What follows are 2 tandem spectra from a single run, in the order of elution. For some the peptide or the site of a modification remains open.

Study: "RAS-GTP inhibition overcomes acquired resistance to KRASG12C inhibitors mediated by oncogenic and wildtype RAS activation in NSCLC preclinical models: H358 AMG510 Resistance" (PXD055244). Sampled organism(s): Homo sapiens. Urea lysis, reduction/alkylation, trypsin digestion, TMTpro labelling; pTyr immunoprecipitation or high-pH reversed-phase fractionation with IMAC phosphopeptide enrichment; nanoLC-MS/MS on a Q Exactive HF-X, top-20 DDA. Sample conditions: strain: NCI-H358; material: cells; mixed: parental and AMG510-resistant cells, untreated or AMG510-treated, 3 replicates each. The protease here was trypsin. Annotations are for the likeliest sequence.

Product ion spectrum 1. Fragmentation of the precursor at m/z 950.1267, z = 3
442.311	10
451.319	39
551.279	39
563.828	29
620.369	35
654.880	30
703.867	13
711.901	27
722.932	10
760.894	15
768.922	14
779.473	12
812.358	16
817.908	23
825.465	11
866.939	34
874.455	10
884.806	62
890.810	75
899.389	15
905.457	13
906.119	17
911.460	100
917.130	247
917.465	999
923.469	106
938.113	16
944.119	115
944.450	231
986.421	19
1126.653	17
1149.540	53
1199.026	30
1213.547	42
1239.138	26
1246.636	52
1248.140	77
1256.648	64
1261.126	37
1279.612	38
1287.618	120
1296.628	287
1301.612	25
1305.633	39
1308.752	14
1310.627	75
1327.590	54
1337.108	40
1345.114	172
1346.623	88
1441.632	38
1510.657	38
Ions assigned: 451.319 y1 | 442.311 y2²⁺ | 1126.653 y3 | 563.828 y3²⁺ | 620.369 y4²⁺ | 703.867 y5²⁺ | 760.894 y6²⁺ | 817.908 y7²⁺ | 874.455 y8²⁺ | 551.279 b2 | 812.358 b4 | 899.389 b5 | 986.421 b6 | 1213.547 b8 | 1327.590 b9 | 1441.632 b10 | 1199.026 b14²⁺ | 1308.752 y5-H3PO4 | 654.880 y5-H3PO4²⁺ | 711.901 y6-H3PO4²⁺ | 768.922 y7-H3PO4²⁺ | 825.465 y8-H3PO4²⁺ | 1510.657 b11-H3PO4 | 917.130 precursor-H3PO4³⁺ | 944.119 precursor-NH3³⁺ | 917.465 precursor-H3PO4³⁺ 13C | 944.450 precursor-NH3³⁺ 13C
Putative peptide: (tmtpro)-MDTC(cam)SSNLNNS(ph)IY(ph)K(tmtpro)K(tmtpro) at M+1 - 0.99
Monoisotopic mass: 2846.3567 Da

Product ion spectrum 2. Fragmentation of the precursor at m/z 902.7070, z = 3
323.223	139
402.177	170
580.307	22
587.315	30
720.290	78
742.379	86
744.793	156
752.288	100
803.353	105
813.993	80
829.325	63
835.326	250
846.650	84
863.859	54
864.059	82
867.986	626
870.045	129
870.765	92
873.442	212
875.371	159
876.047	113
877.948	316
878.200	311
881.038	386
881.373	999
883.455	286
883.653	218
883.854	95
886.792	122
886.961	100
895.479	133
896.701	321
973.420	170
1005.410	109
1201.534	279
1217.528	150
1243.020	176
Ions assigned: 803.353 y6 | 402.177 y6²⁺ | 1005.410 y8 | 752.288 y12²⁺ | 580.307 b3 | 973.420 b6 | 1201.534 b8 | 720.290 y12-CH4SO²⁺
Putative peptide: (tmtpro)-SMGYDDLDYGMM(ox)SDY(ph)GTARR at M+2 - 0.35; (tmtpro)-SMGYDDLDYGM(ox)MSDY(ph)GTARR at M+2 - 0.35